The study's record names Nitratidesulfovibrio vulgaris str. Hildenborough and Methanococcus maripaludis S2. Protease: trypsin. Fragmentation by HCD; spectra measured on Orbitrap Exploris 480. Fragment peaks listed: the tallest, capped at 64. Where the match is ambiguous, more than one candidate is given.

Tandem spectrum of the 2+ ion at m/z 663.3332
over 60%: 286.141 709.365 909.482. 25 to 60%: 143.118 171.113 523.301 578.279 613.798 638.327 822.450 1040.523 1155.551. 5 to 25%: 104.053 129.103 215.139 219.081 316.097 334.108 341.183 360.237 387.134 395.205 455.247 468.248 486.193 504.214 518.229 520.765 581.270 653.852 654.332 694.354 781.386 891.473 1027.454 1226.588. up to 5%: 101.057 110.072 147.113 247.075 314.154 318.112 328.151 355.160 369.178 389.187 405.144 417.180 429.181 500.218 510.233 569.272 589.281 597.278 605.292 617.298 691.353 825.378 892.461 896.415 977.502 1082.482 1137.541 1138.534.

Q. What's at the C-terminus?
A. Lysine, K.

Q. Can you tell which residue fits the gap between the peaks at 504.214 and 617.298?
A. The separation is 113.084, consistent with leucine or isoleucine (L/I) at residue mass 113.084.

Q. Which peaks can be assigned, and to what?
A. 147.113 -> y1 +K, 360.237 -> y3 +GR, 523.301 -> y4 +Y, 638.327 -> y5 +D, 709.365 -> y6 +A, 822.450 -> y7 +L, 909.482 -> y8 +S, 455.247 -> y8(2+), 1040.523 -> y9 +M, 520.765 -> y9(2+), 1155.551 -> y10 +D, 578.279 -> y10(2+), 1226.588 -> y11 +A, 613.798 -> y11(2+), 171.113 -> b2 +VA, 286.141 -> b3 +D, 417.180 -> b4 +M, 504.214 -> b5 +S, 617.298 -> b6 +L, 129.103 -> y1-H2O, 691.353 -> y6-H2O, 891.473 -> y8-H2O, 892.461 -> y8-NH3, 1137.541 -> y10-H2O, 1138.534 -> y10-NH3, 569.272 -> y10-H2O(2+), 581.270 -> b11-H2O(2+), 143.118 -> a2, 389.187 -> a4, 654.332 -> precursor-H2O(2+), 219.081 -> internal-MS, 247.075 -> internal-DM, 316.097 -> internal-DMS-H2O, 318.112 -> internal-ADM, 334.108 -> internal-DMS, 405.144 -> internal-ADMS, 104.053 -> M immonium

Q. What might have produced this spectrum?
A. VADMSLADYGRK
Probability correct: 0.99
Other candidates: none

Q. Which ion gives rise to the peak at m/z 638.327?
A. mz=638.327; ion=y5; description=the last 5 residues (DYGRK), charge 1+

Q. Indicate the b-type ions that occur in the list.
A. b2, b3, b4, b5 and b6.